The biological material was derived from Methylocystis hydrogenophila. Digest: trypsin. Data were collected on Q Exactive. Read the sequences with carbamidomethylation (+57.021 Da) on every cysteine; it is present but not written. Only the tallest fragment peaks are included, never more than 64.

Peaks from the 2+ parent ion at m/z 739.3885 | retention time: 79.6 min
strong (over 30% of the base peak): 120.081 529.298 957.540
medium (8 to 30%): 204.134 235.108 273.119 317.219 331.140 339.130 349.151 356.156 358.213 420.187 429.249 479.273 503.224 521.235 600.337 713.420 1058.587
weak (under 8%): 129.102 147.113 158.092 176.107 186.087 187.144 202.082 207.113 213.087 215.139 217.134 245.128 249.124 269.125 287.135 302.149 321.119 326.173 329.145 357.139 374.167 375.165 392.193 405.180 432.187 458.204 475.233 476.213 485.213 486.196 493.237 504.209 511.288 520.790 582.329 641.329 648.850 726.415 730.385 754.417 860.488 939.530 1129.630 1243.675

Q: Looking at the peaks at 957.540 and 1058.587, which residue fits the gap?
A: Spacing 101.047 -> threonine (T), residue mass 101.048.

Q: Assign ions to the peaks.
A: 147.113 y1+; 204.134 y2+; 317.219 y3+; 529.298 y5+; 600.337 y6+; 713.420 y7+; 860.488 y8+; 957.540 y9+; 479.273 y9++; 1058.587 y10+; 1129.630 y11+; 1243.675 y12+; 235.108 b2+; 349.151 b3+; 420.187 b4+; 521.235 b5+; 129.102 y1-H2O+; 511.288 y5-H2O+; 582.329 y6-H2O+; 939.530 y9-H2O+; 520.790 y10-H2O++; 331.140 b3-H2O+; 503.224 b5-H2O+; 504.209 b5-NH3+; 207.113 a2+; 392.193 a4+; 493.237 a5+; 730.385 parent-H2O++; 158.092 int(NA-CO); 186.087 int(NA); 202.082 int(SN); 213.087 int(PD); 217.134 int(PF-CO); 245.128 int(PF); 269.125 int(NAT-H2O); 273.119 int(SNA); 287.135 int(NAT); 326.173 int(PDL); 358.213 int(PFL); 374.167 int(SNAT); 429.249 int(PFLA); 641.329 int(PFLAPD); 120.081 immonium F

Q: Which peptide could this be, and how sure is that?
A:
- FSNATPFLAPDLGK (very strong)

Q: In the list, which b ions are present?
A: b2, b3, b4 and b5.

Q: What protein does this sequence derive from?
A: Catalase (EHO51_12480, A0A3G8M6V1, Methylocystis rosea), residues 184 to 197 (not unique: other genes encoding it, 1).

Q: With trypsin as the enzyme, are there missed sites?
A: Missed cleavages: none.